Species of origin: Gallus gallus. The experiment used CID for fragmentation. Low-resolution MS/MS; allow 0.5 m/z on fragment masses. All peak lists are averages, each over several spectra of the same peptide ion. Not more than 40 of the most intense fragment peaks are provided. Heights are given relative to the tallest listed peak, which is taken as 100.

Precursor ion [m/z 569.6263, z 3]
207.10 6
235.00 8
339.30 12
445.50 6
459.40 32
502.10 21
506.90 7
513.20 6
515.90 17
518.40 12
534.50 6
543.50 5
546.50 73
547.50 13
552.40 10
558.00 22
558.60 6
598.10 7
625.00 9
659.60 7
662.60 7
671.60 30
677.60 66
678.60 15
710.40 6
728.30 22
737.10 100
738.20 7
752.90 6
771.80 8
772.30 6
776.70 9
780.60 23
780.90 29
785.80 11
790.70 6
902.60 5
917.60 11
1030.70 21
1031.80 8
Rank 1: FSMFKEFLMSGLAAK (confidence 99%)
Modifications: none
Formula: C80H123N17O20S2
Theoretical neutral mass: 1705.8572 Da
Backbone bonds with an ion: 8 of 14
Protein match: Vitellogenin-1 (VTG1, P87498)
Species: Gallus gallus
Order not shown by the fragments: K5-F7, G11-K15
Ions assigned: y5 (459.40), y6 (546.50), y7 (677.60), y7^2 (339.30), y8 (790.70), y11^2 (598.10), y12^2 (671.60), y13^2 (737.10), y14^2 (780.60), b7 (917.60), b8 (1030.70), b8^2 (515.90), b10^2 (625.00), y7-H2O (659.60), y12-H2O^2 (662.60), b8-H2O^2 (506.90), y6 M+1 (547.50), y7 M+1 (678.60), b8 M+1 (1031.80)